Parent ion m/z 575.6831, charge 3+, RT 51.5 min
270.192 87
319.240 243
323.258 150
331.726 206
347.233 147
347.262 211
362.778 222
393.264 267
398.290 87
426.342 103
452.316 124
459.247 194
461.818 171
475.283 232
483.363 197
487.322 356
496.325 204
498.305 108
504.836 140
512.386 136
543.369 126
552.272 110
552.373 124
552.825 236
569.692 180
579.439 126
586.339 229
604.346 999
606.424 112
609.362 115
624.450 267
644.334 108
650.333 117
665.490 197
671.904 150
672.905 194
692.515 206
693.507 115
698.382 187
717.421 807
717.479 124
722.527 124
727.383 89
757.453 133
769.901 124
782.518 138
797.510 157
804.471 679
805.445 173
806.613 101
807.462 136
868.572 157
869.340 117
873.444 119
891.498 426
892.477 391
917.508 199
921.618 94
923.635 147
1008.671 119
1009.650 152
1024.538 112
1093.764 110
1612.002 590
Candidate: LGLVKLPLSSLEAGVTK
Probability: 0.90
Calculated mass: 1724.0448 Da
Share of listed intensity explained: 35%
Backbone bonds with an ion: 9 of 16
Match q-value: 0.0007
Neutral mass: 1724.027 Da
Matched peaks: 347.233 (y3); 452.316 (b9-H2O(2+)); 475.283 (y5); 496.325 (b10-NH3(2+)); 504.836 (b10(2+)); 552.373 (b11-H2O(2+)); 569.692 (p-H2O(3+)); 604.346 (y6); 624.450 (b6); 671.904 (y13(2+)); 717.421 (y7); 891.498 (y9); 921.618 (b9); 1008.671 (b10); 1612.002 (y16)

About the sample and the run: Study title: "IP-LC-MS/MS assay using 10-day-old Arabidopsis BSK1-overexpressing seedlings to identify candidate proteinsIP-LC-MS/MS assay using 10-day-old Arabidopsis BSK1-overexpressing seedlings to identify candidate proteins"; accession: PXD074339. The sample comes from Arabidopsis thaliana. The sample: material: seedlings; time: 10 days; extract: anti-GFP immunoprecipitation. Digestion enzyme: trypsin. Fragmentation: CID; instrument: timsTOF Pro.